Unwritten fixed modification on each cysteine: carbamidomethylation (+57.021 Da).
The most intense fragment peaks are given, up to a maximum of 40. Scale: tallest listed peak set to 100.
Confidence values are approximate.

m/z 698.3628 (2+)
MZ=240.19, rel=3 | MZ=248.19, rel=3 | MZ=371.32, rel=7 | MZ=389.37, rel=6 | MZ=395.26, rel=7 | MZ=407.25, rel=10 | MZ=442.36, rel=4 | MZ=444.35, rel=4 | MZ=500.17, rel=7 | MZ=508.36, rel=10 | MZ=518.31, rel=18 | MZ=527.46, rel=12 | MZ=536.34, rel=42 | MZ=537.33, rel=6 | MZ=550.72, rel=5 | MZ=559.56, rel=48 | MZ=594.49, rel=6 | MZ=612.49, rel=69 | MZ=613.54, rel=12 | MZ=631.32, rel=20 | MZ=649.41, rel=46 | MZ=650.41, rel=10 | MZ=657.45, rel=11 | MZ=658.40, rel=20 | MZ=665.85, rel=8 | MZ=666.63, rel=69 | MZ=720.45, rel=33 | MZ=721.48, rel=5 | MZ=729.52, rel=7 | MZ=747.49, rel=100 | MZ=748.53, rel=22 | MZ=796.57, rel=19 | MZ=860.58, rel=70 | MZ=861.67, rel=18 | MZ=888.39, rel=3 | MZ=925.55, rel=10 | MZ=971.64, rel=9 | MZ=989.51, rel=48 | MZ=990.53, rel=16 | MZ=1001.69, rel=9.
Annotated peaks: 248.19 (y2), 389.37 (b3-H2O), 395.26 (y3), 407.25 (b3), 508.36 (y4), 518.31 (b4-H2O), 536.34 (b4), 537.33 (b4 iso1), 559.56 (y10^2), 631.32 (b5-H2O), 649.41 (b5), 650.41 (b5 iso1), 658.40 (y6-H2O), 720.45 (b6), 721.48 (b6 iso1), 729.52 (y7-H2O), 747.49 (y7), 748.53 (y7 iso1), 860.58 (y8), 861.67 (y8 iso1), 888.39 (b8), 971.64 (y9-H2O), 989.51 (y9), 990.53 (y9 iso1), 1001.69 (b9)
Putative IDs:
1. YN(deam)KEIAPALM(ox)TK - 0.95
Modifications: deamidation on N2 and oxidation on M10 | Share of listed intensity explained: 70% | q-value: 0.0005 | Order taken from the database: Y1-N2, P7-A8, T11-K12

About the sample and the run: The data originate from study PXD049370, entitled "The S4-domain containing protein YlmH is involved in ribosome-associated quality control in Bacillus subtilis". Derived from Bacillus subtilis subsp. subtilis str. 168. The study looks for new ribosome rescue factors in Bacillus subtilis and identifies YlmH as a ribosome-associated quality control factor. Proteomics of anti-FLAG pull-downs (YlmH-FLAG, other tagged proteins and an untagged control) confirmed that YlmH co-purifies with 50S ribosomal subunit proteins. Recorded for this sample: strain: 168; material: cells; medium: LB; extract: anti-FLAG affinity pull-down, in-gel tryptic digest. The protease here was trypsin. The instrument was Q Exactive Plus. Expect fragment mass errors of up to 0.5 m/z.